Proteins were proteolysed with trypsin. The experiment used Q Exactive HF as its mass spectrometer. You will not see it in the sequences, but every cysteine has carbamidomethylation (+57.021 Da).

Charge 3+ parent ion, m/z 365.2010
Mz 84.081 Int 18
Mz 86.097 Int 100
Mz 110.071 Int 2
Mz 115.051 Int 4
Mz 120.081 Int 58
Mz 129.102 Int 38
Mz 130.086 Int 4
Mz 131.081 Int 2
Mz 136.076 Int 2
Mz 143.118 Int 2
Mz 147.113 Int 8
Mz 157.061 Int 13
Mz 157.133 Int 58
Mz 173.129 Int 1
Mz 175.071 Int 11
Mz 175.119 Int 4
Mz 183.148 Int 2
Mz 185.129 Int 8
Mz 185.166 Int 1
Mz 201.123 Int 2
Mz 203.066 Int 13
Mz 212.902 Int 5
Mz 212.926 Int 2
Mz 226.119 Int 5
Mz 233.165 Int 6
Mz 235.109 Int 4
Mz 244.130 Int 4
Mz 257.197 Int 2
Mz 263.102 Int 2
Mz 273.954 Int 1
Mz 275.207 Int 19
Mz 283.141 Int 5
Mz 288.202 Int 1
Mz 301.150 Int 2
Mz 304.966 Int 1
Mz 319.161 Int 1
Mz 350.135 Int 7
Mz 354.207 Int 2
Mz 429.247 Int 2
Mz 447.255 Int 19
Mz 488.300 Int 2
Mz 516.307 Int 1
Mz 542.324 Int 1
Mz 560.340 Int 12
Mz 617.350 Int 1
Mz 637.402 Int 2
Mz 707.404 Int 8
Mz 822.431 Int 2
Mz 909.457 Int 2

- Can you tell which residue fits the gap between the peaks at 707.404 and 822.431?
  The residue mass of aspartate (D) is 115.027, which matches the gap of 115.027.

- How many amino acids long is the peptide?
  Peptide length = 10 residues.

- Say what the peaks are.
    147.113 y1 +K
  275.207 y2 +K
  447.255 y4 +GD
  560.340 y5 +L
  707.404 y6 +F
  354.207 y6++
  822.431 y7 +D
  909.457 y8 +S
  185.129 b2 +AI
  129.102 y1-H2O
  130.086 y1-NH3
  257.197 y2-H2O
  429.247 y4-H2O
  542.324 y5-H2O
  157.133 a2
  173.129 internal IS-CO
  175.071 internal SD-CO
  201.123 internal IS
  203.066 internal SD
  235.109 internal DF-CO
  244.130 internal DK
  263.102 internal DF
  301.150 internal GDK
  350.135 internal SDF
  84.081 Imm-K-NH3
  86.097 Imm-L/I
  120.081 Imm-F

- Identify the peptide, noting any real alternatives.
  {"AISDFLGDKK": 0.99}

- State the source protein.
  Uncharacterized protein (DPMN_072684, A0A9D4BXR6), residues 189 to 198 (not unique: other genes encoding it, 2).

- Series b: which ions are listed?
  b2.

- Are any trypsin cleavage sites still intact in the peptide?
  Missed after K9; count 1.